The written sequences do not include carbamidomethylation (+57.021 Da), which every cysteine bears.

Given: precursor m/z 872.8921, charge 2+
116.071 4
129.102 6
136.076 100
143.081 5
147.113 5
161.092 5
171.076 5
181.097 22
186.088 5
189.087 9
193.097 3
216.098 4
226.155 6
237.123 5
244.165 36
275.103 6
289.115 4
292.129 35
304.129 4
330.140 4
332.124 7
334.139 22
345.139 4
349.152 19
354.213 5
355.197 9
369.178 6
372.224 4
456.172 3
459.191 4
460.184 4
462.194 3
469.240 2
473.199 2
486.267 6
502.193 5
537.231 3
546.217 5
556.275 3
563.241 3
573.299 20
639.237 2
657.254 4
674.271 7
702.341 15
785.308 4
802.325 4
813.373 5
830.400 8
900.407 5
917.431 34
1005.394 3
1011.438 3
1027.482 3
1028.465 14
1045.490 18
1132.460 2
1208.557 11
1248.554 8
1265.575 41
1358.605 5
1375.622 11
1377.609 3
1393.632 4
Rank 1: STYQGYQSQESNQPK
Probability correct: 99%
Competing matches: -
Formula: C73H109N21O29
Precursor mass error: -0.2 ppm
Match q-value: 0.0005
Protein: 5'-3' exoribonuclease (LOC118275454, A0A9R0EP69)
Residues: 935-949
Taxon: Spodoptera frugiperda
Specificity: one end was not made by the enzyme
Identified fragments: imm(Y) at 136.076 | y11 at 1265.575 | y2 at 244.165 | int(YQ) at 292.129 | y8 at 917.431 | b3-H2O at 334.139 | y5 at 573.299 | int(YQG) at 349.152 | y9 at 1045.490 | y6 at 702.341 | y9-NH3 at 1028.465 | y12-H2O at 1375.622 | y10 at 1208.557 | y3-NH3 at 355.197 | b2 at 189.087 | y7 at 830.400 | y11-NH3 at 1248.554 | y2-H2O at 226.155 | y1-H2O at 129.102 | y4 at 486.267 | y7-NH3 at 813.373 | a2 at 161.092 | y8-NH3 at 900.407 | b2-H2O at 171.076 | y1 at 147.113 | int(QG) at 186.088 | y3-H2O at 354.213 | y3 at 372.224 | int(SNQ) at 330.140 | int(QS) at 216.098 | int(SQE) at 345.139 | y12 at 1393.632 | b4-H2O at 462.194 | y9-H2O at 1027.482 | b5 at 537.231 | y5-NH3 at 556.275 | y4-NH3 at 469.240 | int(QSQE) at 473.199

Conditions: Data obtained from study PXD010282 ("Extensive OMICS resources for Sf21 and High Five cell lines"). The study's record names Spodoptera frugiperda and Trichoplusia ni. Recorded for this sample: strain: Sf21; material: cells; extract: tryptic peptides, high pH reversed-phase prefractionated; method: MaxQuant Andromeda peak list, HCD FTMS. Digest: trypsin. Charge deconvolution was applied to those fragments whose charge was readable.